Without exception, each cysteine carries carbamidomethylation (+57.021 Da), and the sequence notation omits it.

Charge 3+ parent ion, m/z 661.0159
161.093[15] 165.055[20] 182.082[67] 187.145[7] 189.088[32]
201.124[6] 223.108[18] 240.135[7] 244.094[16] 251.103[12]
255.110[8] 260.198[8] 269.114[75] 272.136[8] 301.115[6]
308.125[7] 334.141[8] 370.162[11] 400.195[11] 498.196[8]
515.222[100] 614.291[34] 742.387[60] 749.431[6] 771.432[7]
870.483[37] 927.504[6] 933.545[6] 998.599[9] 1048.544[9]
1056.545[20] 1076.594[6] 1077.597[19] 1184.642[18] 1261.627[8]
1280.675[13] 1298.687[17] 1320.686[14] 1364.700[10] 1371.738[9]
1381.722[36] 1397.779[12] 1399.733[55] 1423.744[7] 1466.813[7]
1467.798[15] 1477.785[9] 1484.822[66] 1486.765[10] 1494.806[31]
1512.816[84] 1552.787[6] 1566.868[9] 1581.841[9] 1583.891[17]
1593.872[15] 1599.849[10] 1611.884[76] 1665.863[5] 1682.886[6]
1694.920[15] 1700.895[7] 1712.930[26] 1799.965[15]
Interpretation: DRQDVKKGEKNTIVTSY
Estimated confidence: 99%
Modified residues: none | Calculated mass: 1980.0276 Da | Intensity explained: 79% | Cleavages seen: 15 of 16 | Protein: Probable aconitate hydratase, mitochondrial (aco-2, P34455) | Residues whose order the peaks leave open: D1-R2
Ion assignments: 161.093 = internal-TS-CO, 182.082 = y1, 189.088 = internal-TS, 201.124 = internal-VT, 244.094 = internal-QD, 251.103 = y2-H2O, 255.110 = b2-NH3, 269.114 = y2, 272.136 = b2, 370.162 = y3, 400.195 = b3, 498.196 = b4-NH3, 515.222 = b4, 614.291 = b5, 742.387 = b6, 870.483 = b7, 927.504 = b8, 1056.545 = b9, 1184.642 = b10, 1280.675 = b11-H2O, 1298.687 = b11, 1371.738 = a12, 1381.722 = b12-H2O, 1399.733 = b12, 1466.813 = y13, 1484.822 = a13, 1494.806 = b13-H2O, 1512.816 = b13, 1581.841 = y14, 1583.891 = a14, 1593.872 = b14-H2O, 1611.884 = b14, 1694.920 = b15-H2O, 1712.930 = b15, 1799.965 = b16

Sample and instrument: The sample derives from Caenorhabditis elegans. Sample conditions: strain: syp-4::ha(ie29); gfp::cosa-1(meIs8); genotype: HA-tagged SYP-4, GFP-tagged COSA-1; material: meiotic nuclei from germline; time: young adult (48 hours after L1); medium: peptone-enriched nematode growth medium with E. coli OP50; treatment: bait: anti-HA antibody (SYP-4::HA); extract: anti-HA immunoprecipitation, in-gel digestion. The enzyme used for digestion was chymotrypsin.